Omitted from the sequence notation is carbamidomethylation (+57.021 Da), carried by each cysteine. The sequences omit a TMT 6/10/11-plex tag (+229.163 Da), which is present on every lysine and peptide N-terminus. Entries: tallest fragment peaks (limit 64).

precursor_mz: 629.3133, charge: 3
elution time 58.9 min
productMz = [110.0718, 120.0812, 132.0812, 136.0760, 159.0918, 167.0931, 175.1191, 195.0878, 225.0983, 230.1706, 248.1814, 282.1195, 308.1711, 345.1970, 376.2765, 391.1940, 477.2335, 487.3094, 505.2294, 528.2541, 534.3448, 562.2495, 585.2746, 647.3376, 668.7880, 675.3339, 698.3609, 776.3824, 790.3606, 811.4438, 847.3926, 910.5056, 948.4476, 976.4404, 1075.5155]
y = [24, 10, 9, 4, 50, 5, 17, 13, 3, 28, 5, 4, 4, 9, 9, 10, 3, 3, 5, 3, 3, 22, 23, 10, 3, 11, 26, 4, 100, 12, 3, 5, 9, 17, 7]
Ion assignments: 175.12 -> y1 | 391.19 -> y3 | 528.25 -> y4 | 585.27 -> y5 | 698.36 -> y6 | 811.44 -> y7 | 910.51 -> y8 | 345.20 -> b1 | 505.23 -> b2 | 562.25 -> b3 | 675.33 -> b4 | 790.36 -> b5 | 976.44 -> b6 | 1075.52 -> b7 | 477.23 -> a2 | 647.34 -> a4 | 948.45 -> a6 | 167.09 -> internal-GH-CO | 195.09 -> internal-GH | 225.10 -> internal-HS | 282.12 -> internal-GHS | 308.17 -> internal-LGH | 110.07 -> immonium H | 159.09 -> immonium W | 230.17 -> cleaved tag
Rank 1: DCGIDWVILGHSER - very strong
PTMs: only the fixed ones
Elemental formula: C79[13C]4H129N22[15N]O25S
Precursor mass error: -9.2 ppm
Bond coverage: 12 of 13
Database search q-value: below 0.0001
Protein match: Triosephosphate isomerase A (tpi1a, Q1MTI4)
Residues: 85-98
Taxon: Danio rerio
Measured neutral mass: 1884.918 Da
Order not fixed by the main ion series: S12-E13

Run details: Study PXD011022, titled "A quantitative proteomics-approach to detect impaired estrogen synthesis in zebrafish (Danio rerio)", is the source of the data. The sample was taken from Danio rerio. The sample: material: testis; time: 21 days exposure. The peptides come from proteins digested with trypsin. The instrument was Q Exactive.